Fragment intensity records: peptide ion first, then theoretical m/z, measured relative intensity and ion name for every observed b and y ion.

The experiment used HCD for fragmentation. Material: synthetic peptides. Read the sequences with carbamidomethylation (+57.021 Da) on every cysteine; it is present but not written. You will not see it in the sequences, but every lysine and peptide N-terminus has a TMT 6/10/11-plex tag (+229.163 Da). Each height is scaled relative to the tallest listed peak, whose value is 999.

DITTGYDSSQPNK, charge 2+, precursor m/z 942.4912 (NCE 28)
345.197|360 b1;
376.276|210 y1;
458.281|300 b2;
490.319|30 y2;
559.329|260 b3;
587.371|999 y3;
660.377|170 b4;
715.430|70 y4;
717.398|110 b5;
802.462|90 y5;
880.461|150 b6;
889.494|619 y6;
995.488|639 b7;
1004.521|150 y7;
1082.520|90 b8;
1167.584|60 y8;
1169.552|110 b9;
1224.606|190 y9;
1297.611|370 b10;
1325.653|140 y10;
1426.701|190 y11;
1508.707|50 b12;
1539.785|80 y12

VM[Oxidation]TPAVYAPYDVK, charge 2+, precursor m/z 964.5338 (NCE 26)
329.239|330 b1;
376.276|380 y1;
475.344|999 y2;
476.274|130 b2;
577.322|340 b3;
590.371|100 y3;
676.377|20 y10++;
745.412|70 b5;
753.434|20 y4;
800.418|20 y12++;
844.480|230 b6;
850.487|579 y5;
921.524|270 y6;
1007.543|150 b7;
1078.580|270 b8;
1084.588|270 y7;
1183.656|60 y8;
1254.693|20 y9;
1351.746|400 y10;
1452.794|80 y11;
1453.724|320 b11;
1552.792|50 b12;
1599.829|70 y12

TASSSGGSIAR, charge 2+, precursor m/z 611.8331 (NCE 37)
175.119|859 y1;
331.218|290 b1;
402.255|80 b2;
489.287|190 b3;
560.315|80 y6;
576.319|90 b4;
647.347|130 y7;
663.351|100 b5;
720.373|110 b6;
734.379|210 y8;
777.394|340 b7;
821.411|380 y9;
864.426|999 b8;
892.448|480 y10;
977.510|340 b9

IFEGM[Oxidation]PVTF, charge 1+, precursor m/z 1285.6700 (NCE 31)
267.134|70 y2;
343.254|441 b1;
463.255|174 y4;
490.323|372 b2;
610.291|12 y5;
619.365|755 b3;
676.387|999 b4;
823.422|651 b5;
920.475|46 b6;
943.423|12 y8;
1019.543|174 b7;
1120.591|81 b8

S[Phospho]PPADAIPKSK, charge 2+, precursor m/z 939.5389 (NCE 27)
376.276|40 y1;
397.169|999 b1;
463.308|50 y2;
551.373|20 y6++;
662.311|20 b4;
741.458|799 y10++;
751.905|20 b10++;
777.338|230 b5;
848.375|20 b6;
917.618|340 y4;
961.459|150 b7;
1030.703|30 y5;
1101.740|200 y6;
1216.767|10 y7;
1481.909|230 y10

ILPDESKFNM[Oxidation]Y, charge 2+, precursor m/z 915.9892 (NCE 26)
343.254|120 b1;
456.338|200 b2;
621.379|30 b7++;
668.418|80 b4;
688.324|20 y9++;
694.913|30 b8++;
744.866|20 y10++;
751.935|50 b9++;
797.461|20 b5;
825.452|60 b10++;
884.493|999 b6;
1034.518|30 y6;
1163.560|50 y7;
1375.640|180 y9;
1488.724|80 y10

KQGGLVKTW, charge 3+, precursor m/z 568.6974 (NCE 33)
205.097|128 y1;
294.218|628 b1++;
306.145|200 y2;
358.247|656 b2++;
386.758|457 b3++;
415.268|399 b4++;
471.810|999 b5++;
521.345|785 b6++;
587.428|143 b1;
663.403|500 y3;
699.974|143 b7++;
715.487|29 b2;
762.471|257 y4;
875.555|57 y5;
932.577|100 y6;
942.614|71 b5;
989.598|157 y7;
1041.682|143 b6;
1117.657|143 y8

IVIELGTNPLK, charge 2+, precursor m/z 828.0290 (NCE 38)
343.254|939 b1;
376.276|689 y1;
442.323|929 b2;
489.360|50 y2;
555.407|450 b3;
586.413|999 y3;
684.449|749 b4;
700.456|220 y4;
797.533|280 b5;
801.503|120 y5;
854.555|170 b6;
858.525|400 y6;
955.603|120 b7;
971.609|230 y7;
1069.646|210 b8;
1100.651|200 y8;
1166.698|20 b9;
1213.735|140 y9;
1279.782|30 b10;
1312.804|150 y10

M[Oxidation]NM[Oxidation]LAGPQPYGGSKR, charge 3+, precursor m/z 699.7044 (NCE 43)
175.119|819 y1;
266.692|90 y2++;
310.208|50 y3++;
338.719|90 y4++;
367.230|160 y5++;
377.206|180 b1;
448.761|50 y6++;
491.249|370 b2;
497.288|999 y7++;
532.377|100 y2;
561.317|50 y8++;
609.843|440 y9++;
619.409|20 y3;
673.873|350 y11++;
676.430|70 y4;
730.415|180 y12++;
733.452|370 y5;
822.405|100 b5;
896.515|160 y6;
993.568|889 y7;
1121.626|80 y8;
1218.679|120 y9;
1275.701|150 y10;
1346.738|80 y11

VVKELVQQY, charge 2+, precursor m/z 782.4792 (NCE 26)
182.081|40 y1;
310.140|90 y2;
329.239|130 b1;
428.307|70 b2;
438.198|80 y3;
457.807|150 b4++;
514.349|290 b5++;
537.267|10 y4;
563.884|490 b6++;
627.913|839 b7++;
650.351|10 y5;
691.942|999 b8++;
785.565|40 b3;
914.608|40 b4;
1027.692|80 b5;
1126.760|180 b6;
1136.651|40 y7;
1235.720|70 y8;
1254.819|90 b7

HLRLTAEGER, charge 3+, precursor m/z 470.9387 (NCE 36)
175.119|999 y1;
181.095|20 y3++;
184.118|50 b1++;
240.660|30 b2++;
304.162|20 y2;
318.711|290 b3++;
361.183|400 y3;
367.229|420 b1;
425.777|70 b5++;
461.295|110 b6++;
466.251|50 y8++;
480.313|150 b2;
490.226|160 y4;
522.793|150 y9++;
525.817|360 b7++;
554.327|350 b8++;
561.263|350 y5;
618.849|490 b9++;
662.310|420 y6;
775.394|370 y7

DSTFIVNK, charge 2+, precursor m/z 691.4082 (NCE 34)
345.197|999 b1;
376.276|529 y1;
432.229|320 b2;
490.319|849 y2;
533.277|450 b3;
589.387|859 y3;
680.345|789 b4;
702.471|450 y4;
793.429|659 b5;
849.540|260 y5;
892.498|370 b6;
950.587|130 y6;
1006.541|160 b7;
1037.619|340 y7

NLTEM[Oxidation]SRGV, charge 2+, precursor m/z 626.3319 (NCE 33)
118.086|60 y1;
175.108|200 y2;
331.209|170 y3;
344.213|749 b1;
418.241|260 y4;
457.297|480 b2;
539.282|959 b7++;
558.345|490 b3;
565.276|310 y5;
567.792|220 b8++;
687.387|999 b4;
694.319|70 y6;
795.367|240 y7;
834.423|270 b5;
908.451|200 y8;
921.455|130 b6

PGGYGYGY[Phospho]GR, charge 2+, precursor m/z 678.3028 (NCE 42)
175.119|999 y1;
232.140|310 y2;
327.223|50 b1;
384.244|350 b2;
441.266|539 b3;
475.170|100 y3;
532.192|350 y4;
604.329|480 b4;
661.351|989 b5;
695.255|240 y5;
752.276|450 y6;
824.414|360 b6;
881.435|619 b7;
915.340|180 y7;
972.361|260 y8;
1029.383|360 y9;
1124.465|80 b8